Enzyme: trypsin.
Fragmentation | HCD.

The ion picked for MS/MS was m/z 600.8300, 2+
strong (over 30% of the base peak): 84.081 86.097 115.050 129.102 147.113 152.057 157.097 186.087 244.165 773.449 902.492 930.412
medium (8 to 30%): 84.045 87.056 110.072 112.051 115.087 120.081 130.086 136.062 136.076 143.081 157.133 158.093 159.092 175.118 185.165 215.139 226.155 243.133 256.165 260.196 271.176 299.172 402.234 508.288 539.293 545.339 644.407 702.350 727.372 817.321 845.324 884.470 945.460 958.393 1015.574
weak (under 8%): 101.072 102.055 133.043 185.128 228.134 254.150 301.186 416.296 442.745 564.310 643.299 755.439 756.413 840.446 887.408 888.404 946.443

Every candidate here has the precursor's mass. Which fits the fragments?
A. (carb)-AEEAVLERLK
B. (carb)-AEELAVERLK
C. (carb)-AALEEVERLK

Answer: C, (carb)-AALEEVERLK. b and y ions matched: 5 for A, 6 for B and 12 for C.

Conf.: very high
Annotation: y1 +K = 147.113, y2 +L = 260.196, y3 +R = 416.296, y4 +E = 545.339, y5 +V = 644.407, y6 +E = 773.449, y7 +E = 902.492, y8 +L = 1015.574, y8++ = 508.288, b1 +(carb)-A = 115.050, b2 +A = 186.087, b3 +L = 299.172, y1-H2O = 129.102, y1-NH3 = 130.086, y6-H2O = 755.439, y7-H2O++ = 442.745, a1 = 87.056, a2 = 158.093, a3 = 271.176, internal AL-CO = 157.133, internal AL = 185.128, internal LE-CO = 215.139, internal LE = 243.133, E-H2O immonium = 84.045, K-NH3 immonium = 84.081, L/I immonium = 86.097, E immonium = 102.055